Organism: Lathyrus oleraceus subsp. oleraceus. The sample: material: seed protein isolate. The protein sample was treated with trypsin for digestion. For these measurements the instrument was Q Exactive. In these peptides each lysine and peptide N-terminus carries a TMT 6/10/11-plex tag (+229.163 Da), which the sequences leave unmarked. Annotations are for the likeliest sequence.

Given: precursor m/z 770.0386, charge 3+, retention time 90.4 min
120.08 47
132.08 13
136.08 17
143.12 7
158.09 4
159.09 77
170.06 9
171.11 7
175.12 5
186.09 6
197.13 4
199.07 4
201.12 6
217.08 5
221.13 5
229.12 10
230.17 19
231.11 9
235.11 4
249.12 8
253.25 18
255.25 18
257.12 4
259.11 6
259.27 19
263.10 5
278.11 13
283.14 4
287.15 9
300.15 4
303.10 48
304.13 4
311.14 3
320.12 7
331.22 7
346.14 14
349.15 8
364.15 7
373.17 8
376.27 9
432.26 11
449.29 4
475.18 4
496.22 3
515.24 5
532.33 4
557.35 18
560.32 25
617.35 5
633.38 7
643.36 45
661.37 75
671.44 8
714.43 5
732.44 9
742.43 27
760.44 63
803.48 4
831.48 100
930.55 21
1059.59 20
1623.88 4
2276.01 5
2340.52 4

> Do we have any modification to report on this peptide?
No reportable modification.

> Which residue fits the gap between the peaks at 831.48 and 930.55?
Here the gap is 99.07, a match for valine (V) with its residue mass of 99.07.

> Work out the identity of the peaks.
mz,ion
120.08,imm. F
136.08,imm. Y
143.12,int VA-28
158.09,int NA-28
159.09,imm. W
171.11,int VA
186.09,int NA
199.07,int DT-18
201.12,int TV
217.08,int DT
221.13,int TF-28
229.12,int VE
230.17,intact tag
231.11,int TF-18
235.11,int FD-28
249.12,int TF
257.12,int NAA
263.10,int FD
278.11,int YN
283.14,int FY-28
300.15,int AVE
311.14,int FY
320.12,y2
331.22,b1
346.14,int FDT-18
349.15,int YNA
364.15,int FDT
432.26,b2
496.22,int FYNA
532.33,a3
560.32,b3
633.38,a4
643.36,b4-18
661.37,b4
732.44,a5
742.43,b5-18
760.44,b5
803.48,a6
831.48,b6
930.55,b7
1059.59,b8

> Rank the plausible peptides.
TTQTVAVEFDTFYNAAWD
Probability correct: 99%

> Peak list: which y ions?
y2.

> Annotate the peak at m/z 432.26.
mz=432.26; ion=b2; description=the first 2 residues (TT), charge 1+

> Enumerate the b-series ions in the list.
b1, b2, b3, b4, b5, b6, b7 and b8.

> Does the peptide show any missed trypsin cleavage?
No, none.